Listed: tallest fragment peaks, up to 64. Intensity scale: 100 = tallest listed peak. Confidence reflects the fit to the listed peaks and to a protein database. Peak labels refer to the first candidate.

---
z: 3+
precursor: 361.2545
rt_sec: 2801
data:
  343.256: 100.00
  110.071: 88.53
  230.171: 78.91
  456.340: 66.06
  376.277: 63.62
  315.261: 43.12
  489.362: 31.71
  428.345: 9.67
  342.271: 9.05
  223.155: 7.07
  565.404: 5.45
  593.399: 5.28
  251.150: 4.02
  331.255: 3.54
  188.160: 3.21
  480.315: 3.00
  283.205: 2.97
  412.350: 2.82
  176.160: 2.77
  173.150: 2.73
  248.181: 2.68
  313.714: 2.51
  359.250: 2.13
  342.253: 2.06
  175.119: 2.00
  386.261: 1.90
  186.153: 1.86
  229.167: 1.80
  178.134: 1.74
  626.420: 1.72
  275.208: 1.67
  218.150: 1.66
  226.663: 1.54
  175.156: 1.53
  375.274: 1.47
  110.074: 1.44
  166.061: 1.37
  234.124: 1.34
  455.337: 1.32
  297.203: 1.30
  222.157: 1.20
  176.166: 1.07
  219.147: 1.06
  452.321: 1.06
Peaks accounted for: {"175.119": "y1", "626.420": "y5", "313.714": "y5++", "343.256": "b1", "456.340": "b2", "315.261": "a1", "428.345": "a2", "230.171": "cleaved tag"}
Hits:
  (+229.16)-LIVRPVR - tentative

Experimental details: The study covers Homo sapiens and Mus musculus. Sample conditions: material: patient-derived xenograft tumor; clinical group: ER-positive breast cancer; fraction: 05. Enzymatic digestion was performed using trypsin. Instrument: LTQ Orbitrap; fragmentation: HCD.